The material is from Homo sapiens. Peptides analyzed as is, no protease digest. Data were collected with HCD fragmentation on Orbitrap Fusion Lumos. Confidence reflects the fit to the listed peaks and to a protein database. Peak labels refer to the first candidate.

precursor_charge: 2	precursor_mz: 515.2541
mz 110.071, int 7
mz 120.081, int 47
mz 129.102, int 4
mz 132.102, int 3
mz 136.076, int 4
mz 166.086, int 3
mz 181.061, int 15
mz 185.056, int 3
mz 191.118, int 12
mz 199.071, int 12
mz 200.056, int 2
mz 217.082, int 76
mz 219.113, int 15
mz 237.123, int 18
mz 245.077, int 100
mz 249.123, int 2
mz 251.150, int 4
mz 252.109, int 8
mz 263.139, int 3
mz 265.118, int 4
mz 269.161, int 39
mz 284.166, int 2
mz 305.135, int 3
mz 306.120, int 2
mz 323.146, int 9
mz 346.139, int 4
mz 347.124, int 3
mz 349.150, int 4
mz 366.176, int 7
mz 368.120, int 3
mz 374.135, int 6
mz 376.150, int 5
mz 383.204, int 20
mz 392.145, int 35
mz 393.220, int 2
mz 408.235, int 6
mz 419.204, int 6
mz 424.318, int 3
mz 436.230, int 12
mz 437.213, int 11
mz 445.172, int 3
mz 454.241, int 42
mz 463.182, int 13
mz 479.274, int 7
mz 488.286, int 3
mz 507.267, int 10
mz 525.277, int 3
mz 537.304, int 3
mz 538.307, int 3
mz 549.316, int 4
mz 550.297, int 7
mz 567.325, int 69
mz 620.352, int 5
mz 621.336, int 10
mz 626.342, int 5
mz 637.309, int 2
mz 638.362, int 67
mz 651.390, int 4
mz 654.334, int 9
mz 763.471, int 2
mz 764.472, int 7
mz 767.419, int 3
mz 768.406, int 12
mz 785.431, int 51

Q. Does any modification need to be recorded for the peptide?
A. Negative.

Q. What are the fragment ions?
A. y1 at 132.102 | y2 at 269.161 | y3 at 383.204 | y4 at 454.241 | y5 at 567.325 | y5^2 at 284.166 | y6 at 638.362 | y7 at 785.431 | y7^2 at 393.220 | b2 at 245.077 | b3 at 392.145 | b4 at 463.182 | y2-H2O at 251.150 | y3-NH3 at 366.176 | y4-H2O at 436.230 | y4-NH3 at 437.213 | y4-NH3^2 at 219.113 | y5-NH3 at 550.297 | y6-NH3 at 621.336 | y7-NH3 at 768.406 | b3-H2O at 374.135 | b4-H2O at 445.172 | a2 at 217.082 | NH internal at 252.109 | ANH internal at 323.146 | imm(H) at 110.071 | imm(F) at 120.081

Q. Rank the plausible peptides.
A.
  DEFALANHL, 0.99